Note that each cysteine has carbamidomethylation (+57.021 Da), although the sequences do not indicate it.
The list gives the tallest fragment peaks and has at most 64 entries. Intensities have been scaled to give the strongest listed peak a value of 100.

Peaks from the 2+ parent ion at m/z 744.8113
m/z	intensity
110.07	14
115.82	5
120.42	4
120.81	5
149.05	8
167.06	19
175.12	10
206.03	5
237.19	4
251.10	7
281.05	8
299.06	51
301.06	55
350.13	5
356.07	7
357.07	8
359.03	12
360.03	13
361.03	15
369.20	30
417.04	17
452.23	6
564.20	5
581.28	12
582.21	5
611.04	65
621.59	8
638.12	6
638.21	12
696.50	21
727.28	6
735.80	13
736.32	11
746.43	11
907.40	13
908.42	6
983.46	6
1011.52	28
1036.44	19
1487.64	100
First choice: EEGHEYYPDHGR, probability 90%
Mods: none
Molecular formula: C64H85N19O23
Explained intensity: 20%
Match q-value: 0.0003
Precursor neutral mass: 1487.608 Da
Peaks accounted for:
  369.20 y3+
  1036.44 y8+
  110.07 Imm-H
  907.40 y7+
  735.80 p-H2O++
  581.28 y5+
  175.12 y1+
  727.28 b6-H2O+
  582.21 b5+
  564.20 b5-H2O+

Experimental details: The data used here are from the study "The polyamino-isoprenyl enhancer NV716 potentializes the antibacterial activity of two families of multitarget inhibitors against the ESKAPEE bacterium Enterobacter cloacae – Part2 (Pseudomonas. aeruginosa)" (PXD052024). Species sampled: Pseudomonas aeruginosa BWHPSA046. Sample details: strain: PAO1; material: total cell lysate; extract: streptavidin enrichment of desthiobiotin-clicked proteins. The digestion used trypsin. Note that the instrument was Q Exactive Plus. Note that fragments of known charge are reported as if singly charged.